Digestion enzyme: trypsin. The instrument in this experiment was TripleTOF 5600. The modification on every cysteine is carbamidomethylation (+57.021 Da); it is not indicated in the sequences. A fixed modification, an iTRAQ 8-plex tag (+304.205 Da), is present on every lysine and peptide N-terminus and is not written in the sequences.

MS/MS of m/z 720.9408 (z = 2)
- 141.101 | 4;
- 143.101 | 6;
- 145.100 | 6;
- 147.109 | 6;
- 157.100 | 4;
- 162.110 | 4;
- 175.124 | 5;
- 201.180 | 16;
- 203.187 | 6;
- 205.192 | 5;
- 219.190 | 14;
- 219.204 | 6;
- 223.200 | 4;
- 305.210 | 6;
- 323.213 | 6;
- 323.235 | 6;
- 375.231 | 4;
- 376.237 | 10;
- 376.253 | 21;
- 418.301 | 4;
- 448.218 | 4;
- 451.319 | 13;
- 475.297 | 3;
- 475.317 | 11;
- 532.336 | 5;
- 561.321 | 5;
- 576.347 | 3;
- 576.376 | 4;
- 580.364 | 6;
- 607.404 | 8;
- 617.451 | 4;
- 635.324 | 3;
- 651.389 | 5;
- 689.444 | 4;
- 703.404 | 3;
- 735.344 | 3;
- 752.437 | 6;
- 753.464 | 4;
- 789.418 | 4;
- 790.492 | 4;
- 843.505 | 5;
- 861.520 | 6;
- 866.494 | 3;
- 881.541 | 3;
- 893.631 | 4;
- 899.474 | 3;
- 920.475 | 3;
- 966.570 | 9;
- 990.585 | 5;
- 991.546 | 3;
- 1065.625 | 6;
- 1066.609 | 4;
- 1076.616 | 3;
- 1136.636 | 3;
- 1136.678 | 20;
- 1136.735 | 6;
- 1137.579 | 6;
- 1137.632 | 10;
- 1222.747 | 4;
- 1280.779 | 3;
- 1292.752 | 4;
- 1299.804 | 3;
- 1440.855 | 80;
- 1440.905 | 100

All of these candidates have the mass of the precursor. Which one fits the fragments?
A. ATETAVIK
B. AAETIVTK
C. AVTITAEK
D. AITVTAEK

AVTITAEK, option C.

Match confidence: 99%
Ions assigned: tag ion 305.210, b1 376.253, y1 451.319, b2 475.317, b3 576.376, y2 580.364, y3 651.389, b4 689.444, y4 752.437, b5 790.492, b6-H2O 843.505, b6 861.520, y6 966.570, b7 990.585, y7 1065.625